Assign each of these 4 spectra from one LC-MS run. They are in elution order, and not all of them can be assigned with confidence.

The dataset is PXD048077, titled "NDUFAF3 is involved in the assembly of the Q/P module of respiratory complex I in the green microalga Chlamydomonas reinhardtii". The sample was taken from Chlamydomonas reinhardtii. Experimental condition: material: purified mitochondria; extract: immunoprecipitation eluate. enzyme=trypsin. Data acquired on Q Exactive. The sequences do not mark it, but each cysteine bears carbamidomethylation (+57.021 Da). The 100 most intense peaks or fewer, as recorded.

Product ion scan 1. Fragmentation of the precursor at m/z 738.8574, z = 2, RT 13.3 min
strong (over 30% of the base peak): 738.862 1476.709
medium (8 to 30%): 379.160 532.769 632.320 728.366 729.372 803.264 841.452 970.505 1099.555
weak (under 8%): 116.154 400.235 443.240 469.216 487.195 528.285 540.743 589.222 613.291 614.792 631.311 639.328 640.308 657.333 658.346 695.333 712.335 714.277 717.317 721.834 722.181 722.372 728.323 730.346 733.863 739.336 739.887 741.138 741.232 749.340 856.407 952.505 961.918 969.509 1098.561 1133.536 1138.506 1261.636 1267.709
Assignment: SQYEQLAEQN[-17.0265]RK (tentative); else SQYEQLAEQ[-17.0265]NRK (doubtful)
Neutral mass: 1475.700 Da
Identified fragments (best match): 400.235 [y3], 528.285 [y4], 657.333 [y5], 728.366 [y6], 841.452 [y7], 969.509 [y8], 1098.561 [y9], 1261.636 [y10], 631.311 [y10^2], 695.333 [y11^2], 379.160 [b3], 749.340 [b6], 639.328 [y5-H2O], 640.308 [y5-NH3], 730.346 [precursor-NH3^2], 1476.709 [precursor], 729.372 [y6+i]

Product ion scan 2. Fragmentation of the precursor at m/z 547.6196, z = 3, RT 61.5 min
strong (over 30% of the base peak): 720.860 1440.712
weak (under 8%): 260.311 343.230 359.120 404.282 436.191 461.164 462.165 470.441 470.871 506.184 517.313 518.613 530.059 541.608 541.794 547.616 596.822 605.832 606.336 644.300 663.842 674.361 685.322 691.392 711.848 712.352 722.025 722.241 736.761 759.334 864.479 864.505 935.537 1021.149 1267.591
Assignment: SLNN[+0.9840]Q[+0.9840]FASFIDKVR (leaning); else SLN[+0.9840]N[+0.9840]QFASFIDKVR (doubtful)
Neutral mass: 1639.837 Da
Identified fragments (best match): 517.313 [y4], 864.505 [y7], 935.537 [y8], 541.794 [y9^2], 606.336 [y10^2], 663.842 [y11^2], 1440.712 [y12], 720.860 [y12^2], 711.848 [y12-H2O^2], 759.334 [b7-H2O], 541.608 [precursor-H2O^3], 547.616 [precursor^3], 359.120 [int(NN[+0.9840]Q[+0.9840])], 712.352 [y12-H2O^2+i]

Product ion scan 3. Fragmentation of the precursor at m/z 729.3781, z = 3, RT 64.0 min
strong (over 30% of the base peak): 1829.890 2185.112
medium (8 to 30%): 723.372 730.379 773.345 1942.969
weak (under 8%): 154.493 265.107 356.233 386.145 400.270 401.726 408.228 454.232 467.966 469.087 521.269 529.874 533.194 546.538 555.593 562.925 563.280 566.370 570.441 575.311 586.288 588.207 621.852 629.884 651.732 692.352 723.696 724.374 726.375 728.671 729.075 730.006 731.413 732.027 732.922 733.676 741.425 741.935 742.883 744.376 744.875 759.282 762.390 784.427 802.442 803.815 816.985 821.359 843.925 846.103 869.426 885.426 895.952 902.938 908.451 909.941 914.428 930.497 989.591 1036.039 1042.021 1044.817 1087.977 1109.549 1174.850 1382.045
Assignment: NKLNDLEDALQ[+0.9840]QAKEDLAR via the M+1 peak (tentative); else N[+0.9840]KLNDLEDALQQAKEDLAR via the M+1 peak (doubtful)
Neutral mass: 2185.112 Da (M+1 peak)
Identified fragments (best match): 731.413 [y6], 802.442 [y7], 401.726 [y7^2], 930.497 [y8], 744.376 [y13^2], 1829.890 [y16], 1942.969 [y17], 1036.039 [y18^2], 356.233 [b3], 692.352 [b12^2], 586.288 [y5-NH3], 784.427 [y7-H2O], 521.269 [y9-H2O^2], 1109.549 [b10-NH3], 723.372 [precursor-NH3^3], 2185.112 [precursor], 744.875 [y13^2+i]

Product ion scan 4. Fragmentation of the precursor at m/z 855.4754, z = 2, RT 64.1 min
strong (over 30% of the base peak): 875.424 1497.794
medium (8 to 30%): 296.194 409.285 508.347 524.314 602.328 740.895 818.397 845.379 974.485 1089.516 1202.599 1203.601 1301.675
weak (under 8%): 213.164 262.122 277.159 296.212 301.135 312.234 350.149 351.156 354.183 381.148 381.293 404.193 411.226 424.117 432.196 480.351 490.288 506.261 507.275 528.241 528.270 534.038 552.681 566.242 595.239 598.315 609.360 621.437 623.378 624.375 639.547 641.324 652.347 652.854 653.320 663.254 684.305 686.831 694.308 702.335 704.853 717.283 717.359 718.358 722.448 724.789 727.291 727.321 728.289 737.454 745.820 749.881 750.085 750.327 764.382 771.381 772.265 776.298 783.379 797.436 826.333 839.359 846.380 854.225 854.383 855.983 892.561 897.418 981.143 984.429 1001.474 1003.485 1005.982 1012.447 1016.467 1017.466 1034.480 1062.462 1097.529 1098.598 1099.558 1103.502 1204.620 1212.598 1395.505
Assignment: VLPVVIDVGTN[+0.9840]NEALR (confident)
Elemental formula: C75H128N20O25; Share of listed intensity explained: 49%; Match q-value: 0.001; Neutral mass: 1708.936 Da; Residues whose order the peaks leave open: V1-L2, P3-V4, N12-R16
Identified fragments: 602.328 [y5], 717.359 [y6], 818.397 [y7], 875.424 [y8], 974.485 [y9], 1089.516 [y10], 1202.599 [y11], 1301.675 [y12], 1497.794 [y14], 213.164 [b2], 409.285 [b4], 508.347 [b5], 621.437 [b6], 892.561 [b9], 740.895 [y14-NH3^2], 797.436 [y15-NH3^2], 623.378 [int(PVVIDV)], 718.358 [y6+i], 1203.601 [y11+i]